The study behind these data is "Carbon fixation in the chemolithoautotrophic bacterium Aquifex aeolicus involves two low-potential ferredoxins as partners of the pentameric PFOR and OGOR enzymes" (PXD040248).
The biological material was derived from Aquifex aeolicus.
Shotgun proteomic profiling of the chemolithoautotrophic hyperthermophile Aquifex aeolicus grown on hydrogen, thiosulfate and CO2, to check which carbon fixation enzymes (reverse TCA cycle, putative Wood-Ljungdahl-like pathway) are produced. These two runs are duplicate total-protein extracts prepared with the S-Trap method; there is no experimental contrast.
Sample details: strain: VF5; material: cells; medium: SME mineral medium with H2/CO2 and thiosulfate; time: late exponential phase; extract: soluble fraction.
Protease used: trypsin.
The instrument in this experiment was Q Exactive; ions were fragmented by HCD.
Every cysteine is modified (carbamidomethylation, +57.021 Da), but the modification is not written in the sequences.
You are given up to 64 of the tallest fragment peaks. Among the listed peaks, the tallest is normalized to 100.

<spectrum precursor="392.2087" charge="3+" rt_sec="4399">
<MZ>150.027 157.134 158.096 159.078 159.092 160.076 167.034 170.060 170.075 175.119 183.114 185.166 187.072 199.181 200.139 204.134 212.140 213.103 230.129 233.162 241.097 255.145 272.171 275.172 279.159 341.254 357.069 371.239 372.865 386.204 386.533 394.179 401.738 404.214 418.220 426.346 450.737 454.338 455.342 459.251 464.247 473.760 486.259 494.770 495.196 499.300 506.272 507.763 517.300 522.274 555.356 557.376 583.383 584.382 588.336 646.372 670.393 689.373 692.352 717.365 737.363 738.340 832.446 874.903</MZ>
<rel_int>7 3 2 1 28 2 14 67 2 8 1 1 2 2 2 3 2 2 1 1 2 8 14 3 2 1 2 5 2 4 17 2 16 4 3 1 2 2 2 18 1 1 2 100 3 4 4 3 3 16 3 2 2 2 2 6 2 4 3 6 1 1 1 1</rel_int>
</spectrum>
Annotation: y1 (175.119), y2 (272.171), y3 (371.239), y4 (499.300), y5 (646.372), y6++ (401.738), y7++ (459.251), y8++ (494.770), y2-NH3 (255.145), y7-NH3++ (450.737), y8-NH3++ (486.259), b6-NH3++ (394.179), a2 (230.129), precursor-H2O+++ (386.204), precursor-NH3+++ (386.533), int(AD-CO) (159.078), int(AD) (187.072), immonium W (159.092)
Possible identities:
- WADRFQVPR (99%)
Mods: none; Chemical formula: C54H79N17O13; Explained intensity: 55%; Cleavages seen: 8 of 8; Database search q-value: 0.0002; From protein: Elongation factor G (fusA, O66428); Species: Aquifex aeolicus; Order not fixed by the main ion series: none